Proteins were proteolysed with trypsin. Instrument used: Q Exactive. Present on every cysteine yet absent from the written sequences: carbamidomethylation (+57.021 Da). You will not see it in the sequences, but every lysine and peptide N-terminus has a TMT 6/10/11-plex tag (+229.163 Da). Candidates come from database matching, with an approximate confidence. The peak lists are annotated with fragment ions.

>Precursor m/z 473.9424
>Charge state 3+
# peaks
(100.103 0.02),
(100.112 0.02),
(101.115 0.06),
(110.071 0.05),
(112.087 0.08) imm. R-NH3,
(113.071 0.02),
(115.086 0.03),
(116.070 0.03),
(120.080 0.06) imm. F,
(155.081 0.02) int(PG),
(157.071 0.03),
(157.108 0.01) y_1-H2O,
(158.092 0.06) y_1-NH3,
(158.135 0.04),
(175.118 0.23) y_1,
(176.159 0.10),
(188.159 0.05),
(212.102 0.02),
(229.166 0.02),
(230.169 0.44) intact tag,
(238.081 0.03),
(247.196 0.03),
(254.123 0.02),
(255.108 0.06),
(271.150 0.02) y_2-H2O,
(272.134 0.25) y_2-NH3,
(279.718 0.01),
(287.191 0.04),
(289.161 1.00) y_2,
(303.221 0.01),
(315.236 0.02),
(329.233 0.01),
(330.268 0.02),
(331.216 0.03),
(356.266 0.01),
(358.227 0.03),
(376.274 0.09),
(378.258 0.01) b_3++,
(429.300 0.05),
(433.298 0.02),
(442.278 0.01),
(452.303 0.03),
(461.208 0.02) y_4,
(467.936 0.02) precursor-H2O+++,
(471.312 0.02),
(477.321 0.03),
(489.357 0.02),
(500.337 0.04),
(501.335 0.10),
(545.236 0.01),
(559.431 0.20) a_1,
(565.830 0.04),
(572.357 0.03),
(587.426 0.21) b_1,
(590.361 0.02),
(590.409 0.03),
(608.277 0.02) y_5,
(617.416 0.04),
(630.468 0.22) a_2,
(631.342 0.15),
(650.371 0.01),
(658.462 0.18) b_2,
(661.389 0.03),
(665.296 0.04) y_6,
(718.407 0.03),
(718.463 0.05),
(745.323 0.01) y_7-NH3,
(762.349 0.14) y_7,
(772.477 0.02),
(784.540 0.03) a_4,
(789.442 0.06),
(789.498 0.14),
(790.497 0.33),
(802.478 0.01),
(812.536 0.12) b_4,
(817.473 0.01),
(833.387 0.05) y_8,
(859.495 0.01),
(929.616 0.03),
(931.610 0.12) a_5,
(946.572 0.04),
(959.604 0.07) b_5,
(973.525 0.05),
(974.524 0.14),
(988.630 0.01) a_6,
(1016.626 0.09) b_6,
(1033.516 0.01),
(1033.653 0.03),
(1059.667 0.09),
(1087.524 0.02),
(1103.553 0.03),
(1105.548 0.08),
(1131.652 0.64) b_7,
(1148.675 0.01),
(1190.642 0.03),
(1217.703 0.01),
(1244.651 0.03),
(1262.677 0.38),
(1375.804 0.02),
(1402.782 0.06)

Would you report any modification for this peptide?
Modifications to report: none.

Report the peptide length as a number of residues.
A total of 9 residues.

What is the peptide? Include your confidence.
KAPGFGDNR
Estimated confidence: confident, 99%

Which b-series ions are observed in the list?
b1, b2, b3, b4, b5, b6 and b7.